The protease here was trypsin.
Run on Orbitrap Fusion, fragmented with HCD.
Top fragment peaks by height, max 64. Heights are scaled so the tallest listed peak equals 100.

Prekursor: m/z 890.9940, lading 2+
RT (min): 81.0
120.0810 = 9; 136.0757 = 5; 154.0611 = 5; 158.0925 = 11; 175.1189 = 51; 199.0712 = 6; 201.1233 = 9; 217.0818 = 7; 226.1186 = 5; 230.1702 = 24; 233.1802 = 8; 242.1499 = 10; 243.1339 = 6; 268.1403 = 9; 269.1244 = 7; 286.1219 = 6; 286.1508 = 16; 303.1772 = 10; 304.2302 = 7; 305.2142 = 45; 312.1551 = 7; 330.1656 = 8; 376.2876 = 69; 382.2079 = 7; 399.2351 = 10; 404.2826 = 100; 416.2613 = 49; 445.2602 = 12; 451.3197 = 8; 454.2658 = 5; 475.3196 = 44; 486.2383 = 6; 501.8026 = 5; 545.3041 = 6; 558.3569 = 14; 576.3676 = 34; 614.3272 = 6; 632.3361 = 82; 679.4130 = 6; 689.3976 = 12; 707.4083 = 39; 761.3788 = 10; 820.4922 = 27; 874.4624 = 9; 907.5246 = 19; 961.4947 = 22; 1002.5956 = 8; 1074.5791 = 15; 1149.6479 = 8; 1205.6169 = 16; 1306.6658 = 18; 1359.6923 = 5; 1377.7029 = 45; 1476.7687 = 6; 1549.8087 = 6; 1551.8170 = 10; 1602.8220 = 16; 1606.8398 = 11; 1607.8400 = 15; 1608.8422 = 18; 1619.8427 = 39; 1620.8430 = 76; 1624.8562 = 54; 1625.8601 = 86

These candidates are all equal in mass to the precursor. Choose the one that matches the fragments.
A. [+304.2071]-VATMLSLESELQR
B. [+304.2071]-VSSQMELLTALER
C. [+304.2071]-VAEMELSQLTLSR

A - [+304.2071]-VATMLSLESELQR. The counts of b and y ions that match are 19 for A, 4 for B and 6 for C.

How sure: high
Fragment assignments: {"b1": 404.28, "y5": 632.34, "a1": 376.29, "y1": 175.12, "y3": 416.26, "y12": 1377.70, "whole tag": 305.21, "b2": 475.32, "b4": 707.41, "b3": 576.37, "b5": 820.49, "y8": 961.49, "b6": 907.52, "y11": 1306.67, "y10": 1205.62, "y2-NH3": 286.15, "y9": 1074.58, "b3-H2O": 558.36, "b4-H2O": 689.40, "y1-NH3": 158.09, "internal LQ": 242.15, "y3-NH3": 399.24, "y2": 303.18, "y6": 761.38, "internal LS": 201.12, "y7": 874.46, "b8": 1149.65, "internal SLE": 330.17, "b7-H2O": 1002.60, "internal SLE-H2O": 312.16, "internal ES": 217.08, "internal LE": 243.13, "internal ES-H2O": 199.07, "y5-H2O": 614.33, "y4": 545.30, "a4": 679.41, "y12-H2O": 1359.69}